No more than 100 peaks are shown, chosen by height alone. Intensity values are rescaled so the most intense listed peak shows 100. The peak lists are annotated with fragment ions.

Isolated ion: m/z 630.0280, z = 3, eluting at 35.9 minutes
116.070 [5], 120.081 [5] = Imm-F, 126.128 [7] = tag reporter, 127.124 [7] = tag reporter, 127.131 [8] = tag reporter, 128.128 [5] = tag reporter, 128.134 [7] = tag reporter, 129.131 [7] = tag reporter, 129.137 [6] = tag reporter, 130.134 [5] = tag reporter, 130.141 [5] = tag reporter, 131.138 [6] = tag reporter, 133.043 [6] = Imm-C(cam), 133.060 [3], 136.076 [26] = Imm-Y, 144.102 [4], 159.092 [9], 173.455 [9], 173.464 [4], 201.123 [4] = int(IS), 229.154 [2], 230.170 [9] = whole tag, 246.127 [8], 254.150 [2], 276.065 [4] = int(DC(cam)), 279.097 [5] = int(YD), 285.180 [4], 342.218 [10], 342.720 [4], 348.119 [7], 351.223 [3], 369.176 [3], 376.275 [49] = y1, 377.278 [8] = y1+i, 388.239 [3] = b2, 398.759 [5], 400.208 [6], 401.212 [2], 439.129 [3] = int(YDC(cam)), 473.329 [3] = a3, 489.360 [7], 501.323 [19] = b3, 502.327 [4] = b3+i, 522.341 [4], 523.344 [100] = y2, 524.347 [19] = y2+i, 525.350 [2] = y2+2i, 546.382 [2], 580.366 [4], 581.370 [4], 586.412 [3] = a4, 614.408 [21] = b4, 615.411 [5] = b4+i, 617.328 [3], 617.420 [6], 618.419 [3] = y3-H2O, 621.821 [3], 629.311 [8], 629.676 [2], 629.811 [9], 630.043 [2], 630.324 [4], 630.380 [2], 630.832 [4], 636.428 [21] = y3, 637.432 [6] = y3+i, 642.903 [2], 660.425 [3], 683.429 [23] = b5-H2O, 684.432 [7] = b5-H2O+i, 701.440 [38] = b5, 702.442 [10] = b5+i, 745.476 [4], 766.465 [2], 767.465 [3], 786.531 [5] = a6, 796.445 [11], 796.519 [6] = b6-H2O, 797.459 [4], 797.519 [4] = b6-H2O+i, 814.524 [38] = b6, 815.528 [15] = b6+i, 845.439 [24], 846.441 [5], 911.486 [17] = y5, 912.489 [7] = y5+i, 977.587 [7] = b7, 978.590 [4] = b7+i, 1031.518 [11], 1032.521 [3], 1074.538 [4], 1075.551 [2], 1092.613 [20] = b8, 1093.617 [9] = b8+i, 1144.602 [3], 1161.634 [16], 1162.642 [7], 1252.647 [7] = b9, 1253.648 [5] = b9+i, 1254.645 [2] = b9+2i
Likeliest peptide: (tmt)-TGIISLYDC(cam)IFK(tmt)
Estimated confidence: confident
Elemental formula: C82[13C]8H144N16[15N]2O23S | Mass error: +2.1 ppm | Cleavages seen: 10 of 11 | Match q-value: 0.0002 | Protein: Cilia- and flagella-associated protein 90 (CFAP90, A4QMS7) | Location: 50-61 | Neutral mass: 1887.062 Da | Residues the ladder does not order: T1-G2

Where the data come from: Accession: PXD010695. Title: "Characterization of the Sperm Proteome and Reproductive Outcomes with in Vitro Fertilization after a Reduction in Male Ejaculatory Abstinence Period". Organism: Homo sapiens. The sample: material: sperm from semen; clinical group: normal. Digestion enzyme: trypsin. Peptides were fragmented with HCD and the spectra were recorded on Orbitrap Fusion.